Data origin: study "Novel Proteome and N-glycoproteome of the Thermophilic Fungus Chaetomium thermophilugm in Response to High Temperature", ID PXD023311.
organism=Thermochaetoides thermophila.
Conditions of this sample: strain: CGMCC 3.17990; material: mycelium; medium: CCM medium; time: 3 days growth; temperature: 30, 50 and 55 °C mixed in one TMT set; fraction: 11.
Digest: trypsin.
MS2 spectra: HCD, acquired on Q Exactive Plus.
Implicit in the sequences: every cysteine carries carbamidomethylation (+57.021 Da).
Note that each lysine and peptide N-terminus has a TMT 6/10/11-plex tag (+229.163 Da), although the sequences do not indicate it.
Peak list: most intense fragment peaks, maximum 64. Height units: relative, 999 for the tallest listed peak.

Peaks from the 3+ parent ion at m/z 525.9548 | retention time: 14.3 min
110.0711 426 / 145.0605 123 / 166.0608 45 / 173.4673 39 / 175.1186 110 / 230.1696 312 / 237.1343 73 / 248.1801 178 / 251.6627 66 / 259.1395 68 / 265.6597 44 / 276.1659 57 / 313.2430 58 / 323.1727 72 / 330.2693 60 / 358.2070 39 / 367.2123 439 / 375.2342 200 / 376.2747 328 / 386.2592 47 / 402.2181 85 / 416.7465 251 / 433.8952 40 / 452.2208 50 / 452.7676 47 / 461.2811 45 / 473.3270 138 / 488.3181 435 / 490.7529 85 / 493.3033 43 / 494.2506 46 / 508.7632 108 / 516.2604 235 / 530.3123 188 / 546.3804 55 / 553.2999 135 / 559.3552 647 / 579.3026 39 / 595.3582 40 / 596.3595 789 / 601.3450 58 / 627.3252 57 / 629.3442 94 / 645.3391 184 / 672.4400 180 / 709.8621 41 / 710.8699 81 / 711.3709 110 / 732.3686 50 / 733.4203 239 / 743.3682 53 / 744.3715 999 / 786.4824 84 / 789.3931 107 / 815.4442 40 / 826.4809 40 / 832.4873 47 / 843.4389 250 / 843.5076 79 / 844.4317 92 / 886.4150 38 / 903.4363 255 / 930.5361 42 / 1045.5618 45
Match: none found